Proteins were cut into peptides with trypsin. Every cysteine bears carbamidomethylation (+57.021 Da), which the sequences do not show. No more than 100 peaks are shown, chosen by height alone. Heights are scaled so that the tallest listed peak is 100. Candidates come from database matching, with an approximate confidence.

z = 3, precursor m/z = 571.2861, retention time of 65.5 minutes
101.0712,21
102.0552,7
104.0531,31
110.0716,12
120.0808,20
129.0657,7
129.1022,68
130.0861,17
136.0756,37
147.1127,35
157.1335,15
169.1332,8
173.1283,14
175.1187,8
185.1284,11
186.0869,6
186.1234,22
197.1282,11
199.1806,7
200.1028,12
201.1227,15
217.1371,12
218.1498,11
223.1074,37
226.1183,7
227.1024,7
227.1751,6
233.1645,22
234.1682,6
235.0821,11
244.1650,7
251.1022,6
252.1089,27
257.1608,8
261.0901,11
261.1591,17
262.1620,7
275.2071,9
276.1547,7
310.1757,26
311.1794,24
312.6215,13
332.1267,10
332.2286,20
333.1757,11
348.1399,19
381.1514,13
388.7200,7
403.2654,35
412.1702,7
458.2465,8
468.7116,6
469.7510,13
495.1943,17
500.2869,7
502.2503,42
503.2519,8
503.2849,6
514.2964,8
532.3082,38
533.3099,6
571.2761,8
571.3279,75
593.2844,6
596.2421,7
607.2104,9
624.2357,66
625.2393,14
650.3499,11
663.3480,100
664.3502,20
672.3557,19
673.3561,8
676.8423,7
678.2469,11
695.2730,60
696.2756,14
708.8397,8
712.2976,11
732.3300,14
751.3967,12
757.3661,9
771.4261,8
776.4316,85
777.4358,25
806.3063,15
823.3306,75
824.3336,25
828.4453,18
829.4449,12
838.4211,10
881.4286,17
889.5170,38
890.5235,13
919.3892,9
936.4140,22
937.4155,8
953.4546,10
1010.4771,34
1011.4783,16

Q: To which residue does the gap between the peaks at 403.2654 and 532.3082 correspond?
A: The match is glutamate (E): gap 129.0428, residue mass 129.0426.

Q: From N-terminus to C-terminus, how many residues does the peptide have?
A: Residues: 15.

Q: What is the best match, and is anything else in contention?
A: NHENEAQIIMEAGKK - 0.99

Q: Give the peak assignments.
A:
| m/z | ion |
|---|---|
| 101.0712 | imm(Q) |
| 102.0552 | imm(E) |
| 104.0531 | imm(M) |
| 110.0716 | imm(H) |
| 129.0657 | int(AG) |
| 129.1022 | y1-H2O |
| 130.0861 | y1-NH3 |
| 147.1127 | y1 |
| 186.1234 | int(GK) |
| 199.1806 | int(II-CO) |
| 200.1028 | int(AQ) |
| 227.1751 | int(II) |
| 235.0821 | b2-NH3 |
| 252.1089 | b2 |
| 257.1608 | int(AGK) |
| 261.0901 | int(ME) |
| 275.2071 | y2 |
| 312.6215 | b5++ |
| 332.1267 | int(MEA) |
| 332.2286 | y3 |
| 348.1399 | b6++ |
| 381.1514 | b3 |
| 388.7200 | y7++ |
| 403.2654 | y4 |
| 412.1702 | b7++ |
| 468.7116 | b8++ |
| 495.1943 | b4 |
| 500.2869 | y9-H2O++ |
| 514.2964 | y5-H2O |
| 532.3082 | y5 |
| 533.3099 | y5 13C |
| 596.2421 | a5 |
| 607.2104 | b5-NH3 |
| 624.2357 | b5 |
| 625.2393 | b5 13C |
| 663.3480 | y6 |
| 664.3502 | y6 13C |
| 678.2469 | b6-NH3 |
| 695.2730 | b6 |
| 696.2756 | b6 13C |
| 776.4316 | y7 |
| 777.4358 | y7 13C |
| 806.3063 | b7-NH3 |
| 823.3306 | b7 |
| 824.3336 | b7 13C |
| 889.5170 | y8 |
| 890.5235 | y8 13C |
| 919.3892 | b8-NH3 |
| 936.4140 | b8 |
| 937.4155 | b8 13C |

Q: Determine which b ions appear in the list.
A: b2, b3, b4, b5, b6, b7 and b8.

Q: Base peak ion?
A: At m/z 663.3480: y6, corresponding to the last 6 residues (MEAGKK), charge 1+.